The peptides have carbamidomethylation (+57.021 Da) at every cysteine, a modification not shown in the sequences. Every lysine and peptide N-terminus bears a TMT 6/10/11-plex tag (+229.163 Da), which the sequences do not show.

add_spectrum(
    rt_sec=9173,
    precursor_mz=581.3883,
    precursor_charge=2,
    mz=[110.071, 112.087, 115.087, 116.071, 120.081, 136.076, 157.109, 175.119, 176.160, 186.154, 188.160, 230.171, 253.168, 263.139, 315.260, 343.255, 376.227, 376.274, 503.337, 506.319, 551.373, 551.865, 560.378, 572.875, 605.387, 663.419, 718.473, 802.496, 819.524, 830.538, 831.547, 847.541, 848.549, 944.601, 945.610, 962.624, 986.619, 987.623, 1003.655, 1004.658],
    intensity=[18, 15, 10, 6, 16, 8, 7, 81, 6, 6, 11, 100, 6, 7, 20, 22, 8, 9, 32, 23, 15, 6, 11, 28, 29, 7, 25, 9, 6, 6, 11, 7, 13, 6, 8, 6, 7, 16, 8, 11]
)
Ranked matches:
1) IYVLLRR	0.98
Error: +2.1 ppm
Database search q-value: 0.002
Residues whose order the peaks leave open: L5-R6
Fragment matches: 112.087 -> imm(R-NH3); 136.076 -> imm(Y); 157.109 -> y1-H2O; 175.119 -> y1; 230.171 -> tag ion; 263.139 -> internal YV; 315.260 -> a1; 343.255 -> b1; 506.319 -> b2; 572.875 -> p-NH3^2; 605.387 -> b3; 718.473 -> b4; 802.496 -> y6-NH3; 819.524 -> y6

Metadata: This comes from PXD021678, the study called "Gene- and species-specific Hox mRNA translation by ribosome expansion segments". Organism: Mus musculus. 4xS1m aptamer RNA affinity pulldown from cryomilled lysates, RNase A elution, reduction/alkylation, trypsin digestion, C18 desalting, TMT 6plex labelling; nano-UPLC C18 180 min gradient, Orbitrap Elite data-dependent top-15 HCD. Experimental condition: strain: C3H/10T1/2; material: cell lysate; extract: 4xS1m aptamer RNA pulldown, RNase A eluate. Protease: trypsin. Instrument: LTQ Orbitrap Elite (fragmentation by HCD).